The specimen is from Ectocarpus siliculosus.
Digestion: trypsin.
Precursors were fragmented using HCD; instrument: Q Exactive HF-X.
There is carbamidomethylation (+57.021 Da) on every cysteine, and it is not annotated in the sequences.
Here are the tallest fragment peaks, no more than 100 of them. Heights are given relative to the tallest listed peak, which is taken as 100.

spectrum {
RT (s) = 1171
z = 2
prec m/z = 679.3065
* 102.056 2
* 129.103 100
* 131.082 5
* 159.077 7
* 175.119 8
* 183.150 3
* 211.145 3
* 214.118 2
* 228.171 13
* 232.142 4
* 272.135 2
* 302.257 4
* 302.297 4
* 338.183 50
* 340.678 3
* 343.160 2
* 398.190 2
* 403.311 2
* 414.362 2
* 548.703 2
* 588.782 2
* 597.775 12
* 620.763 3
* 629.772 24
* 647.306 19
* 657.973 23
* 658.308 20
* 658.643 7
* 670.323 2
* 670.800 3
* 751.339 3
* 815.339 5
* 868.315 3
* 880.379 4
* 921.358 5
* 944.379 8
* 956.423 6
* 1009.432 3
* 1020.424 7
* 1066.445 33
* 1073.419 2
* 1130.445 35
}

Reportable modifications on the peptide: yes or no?
Yes, oxidation on M8.

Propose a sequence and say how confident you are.
VKGEENTM(ox)DYR (high)

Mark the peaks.
ion	m/z
E immonium	102.056
y1	175.119
b2-NH3	211.145
b2	228.171
y2	338.183
y10-CH4SO++	597.775
y10-H2O++	620.763
y10++	629.772
parent-CH4SO++	647.306
parent-NH3++	670.800
y6-CH4SO	751.339
y6	815.339
y7-CH4SO	880.379
y7	944.379
b9	1020.424
y9-CH4SO	1066.445
y8	1073.419
y9	1130.445

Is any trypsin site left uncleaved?
Yes: after K2 (1 in all).

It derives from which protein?
inorganic diphosphatase (IPY, D7FKG7), residues 59 to 69.

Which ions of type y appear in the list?
y1, y2, y6, y7, y8, y9 and y10.